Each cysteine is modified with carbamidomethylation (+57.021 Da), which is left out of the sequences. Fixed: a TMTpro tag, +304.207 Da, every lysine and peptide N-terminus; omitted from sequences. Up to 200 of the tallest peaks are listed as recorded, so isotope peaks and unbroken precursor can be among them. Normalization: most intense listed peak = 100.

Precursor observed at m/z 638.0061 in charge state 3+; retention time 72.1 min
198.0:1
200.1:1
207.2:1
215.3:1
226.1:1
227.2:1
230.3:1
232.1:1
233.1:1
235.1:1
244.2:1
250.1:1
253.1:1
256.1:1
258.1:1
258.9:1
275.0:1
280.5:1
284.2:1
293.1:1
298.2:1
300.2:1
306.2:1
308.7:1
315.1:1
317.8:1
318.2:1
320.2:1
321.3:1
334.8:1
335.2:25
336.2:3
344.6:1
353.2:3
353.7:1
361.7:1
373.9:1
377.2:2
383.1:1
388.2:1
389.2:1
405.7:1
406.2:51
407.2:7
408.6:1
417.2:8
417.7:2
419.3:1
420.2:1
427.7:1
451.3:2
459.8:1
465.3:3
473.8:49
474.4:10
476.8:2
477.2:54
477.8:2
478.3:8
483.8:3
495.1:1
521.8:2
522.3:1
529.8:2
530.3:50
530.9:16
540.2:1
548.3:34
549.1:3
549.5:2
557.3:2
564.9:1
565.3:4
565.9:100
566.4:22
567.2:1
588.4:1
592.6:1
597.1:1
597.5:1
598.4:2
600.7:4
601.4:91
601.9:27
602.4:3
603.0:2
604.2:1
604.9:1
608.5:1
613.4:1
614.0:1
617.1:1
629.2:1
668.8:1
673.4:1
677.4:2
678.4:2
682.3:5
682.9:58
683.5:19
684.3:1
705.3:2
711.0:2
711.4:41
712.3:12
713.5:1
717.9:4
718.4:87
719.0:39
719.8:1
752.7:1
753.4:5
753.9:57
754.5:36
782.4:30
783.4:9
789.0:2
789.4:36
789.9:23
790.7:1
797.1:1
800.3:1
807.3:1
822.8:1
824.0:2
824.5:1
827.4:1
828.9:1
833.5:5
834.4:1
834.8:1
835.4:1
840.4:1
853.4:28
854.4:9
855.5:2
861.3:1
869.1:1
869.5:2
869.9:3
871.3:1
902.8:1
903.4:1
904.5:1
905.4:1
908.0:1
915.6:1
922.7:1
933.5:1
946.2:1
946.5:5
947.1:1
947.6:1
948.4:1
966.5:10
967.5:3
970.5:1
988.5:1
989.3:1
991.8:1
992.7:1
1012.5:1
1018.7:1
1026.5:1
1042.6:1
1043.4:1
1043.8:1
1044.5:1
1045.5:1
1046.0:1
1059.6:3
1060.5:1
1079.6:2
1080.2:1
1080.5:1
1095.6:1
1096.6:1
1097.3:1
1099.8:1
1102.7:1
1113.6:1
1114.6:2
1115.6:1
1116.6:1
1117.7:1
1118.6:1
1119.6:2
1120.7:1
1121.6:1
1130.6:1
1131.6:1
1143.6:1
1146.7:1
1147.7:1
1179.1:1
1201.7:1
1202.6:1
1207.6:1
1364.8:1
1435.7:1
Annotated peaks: y2 = 335.2, y3 = 406.2, y4 = 477.2, y5 = 548.3, y6 = 711.4, y7 = 782.4, y8 = 853.4, y9 = 966.5, y9(2+) = 483.8, b4 = 705.3, b4(2+) = 353.2, b5 = 833.5, b5(2+) = 417.2, b6 = 946.5, b6(2+) = 473.8, b7 = 1059.6, b7(2+) = 530.3, b8(2+) = 565.9, b9(2+) = 601.4, b10(2+) = 682.9, b11(2+) = 718.4, b12(2+) = 753.9, b13(2+) = 789.4, a4 = 677.4, y3 iso1 = 407.2, y5 iso1 = 549.1, y6 iso1 = 712.3, y7 iso1 = 783.4, b5 iso1 = 834.4, y8 iso1 = 854.4, y9 iso1 = 967.5, b7 iso1 = 1060.5
Leading candidate: NSQAQLLAAYAAACR
Probability: 0.99
Could also be: n/a
Elemental formula: C75[13C]7H135N23[15N]2O25S
Calculated mass: 1910.9957 Da
Precursor mass error: +0.4 ppm
Matched intensity: 72%
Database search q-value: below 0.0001
Taxon: Streptomyces formicae

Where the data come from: Sampled organism(s): Streptomyces formicae. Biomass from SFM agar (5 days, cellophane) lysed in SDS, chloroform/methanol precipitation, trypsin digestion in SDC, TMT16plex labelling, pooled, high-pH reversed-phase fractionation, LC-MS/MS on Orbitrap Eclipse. The sample: material: whole-cell biomass; medium: SFM agar; time: 5 days growth. The digesting enzyme was trypsin. MS instrument: Orbitrap Eclipse | fragmentation: CID. Expect fragment mass errors of up to 0.5 m/z.